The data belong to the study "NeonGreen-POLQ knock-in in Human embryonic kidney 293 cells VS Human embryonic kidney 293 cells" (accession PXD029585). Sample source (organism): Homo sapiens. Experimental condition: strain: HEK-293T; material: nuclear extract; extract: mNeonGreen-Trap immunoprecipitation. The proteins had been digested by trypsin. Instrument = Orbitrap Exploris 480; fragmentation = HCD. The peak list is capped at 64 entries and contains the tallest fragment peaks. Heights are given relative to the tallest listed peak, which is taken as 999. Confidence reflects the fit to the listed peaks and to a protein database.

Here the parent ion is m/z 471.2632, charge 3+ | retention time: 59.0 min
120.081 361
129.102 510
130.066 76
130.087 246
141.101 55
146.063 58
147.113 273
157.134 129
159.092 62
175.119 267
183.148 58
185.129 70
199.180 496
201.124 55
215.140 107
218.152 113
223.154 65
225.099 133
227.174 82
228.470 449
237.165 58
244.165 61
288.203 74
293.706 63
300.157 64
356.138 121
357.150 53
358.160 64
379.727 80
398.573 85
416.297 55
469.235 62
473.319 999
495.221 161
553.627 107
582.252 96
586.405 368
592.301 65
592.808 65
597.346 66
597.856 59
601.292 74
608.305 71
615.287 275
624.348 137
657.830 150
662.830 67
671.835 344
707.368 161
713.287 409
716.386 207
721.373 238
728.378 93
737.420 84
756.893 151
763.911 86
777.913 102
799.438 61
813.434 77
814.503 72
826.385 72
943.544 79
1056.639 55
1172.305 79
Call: MSHLEDILGKLR, 99%
Molecular formula: C61H106N18O18S; Share of listed intensity explained: 32%; Bond coverage: 10 of 11; Neutral mass: 1410.768 Da
Annotation: y4 = 473.319, b6 = 713.287, y5 = 586.405, y1 = 175.119, internal-HLED = 495.221, b3 = 356.138, y10^3 = 398.573, y8 = 943.544, y2 = 288.203, b7 = 826.385, y7 = 814.503, y10^2 = 597.346, internal-LED = 358.160, y5^2 = 293.706, y4^2 = 237.165, y3 = 416.297, y9 = 1056.639, b6^2 = 357.150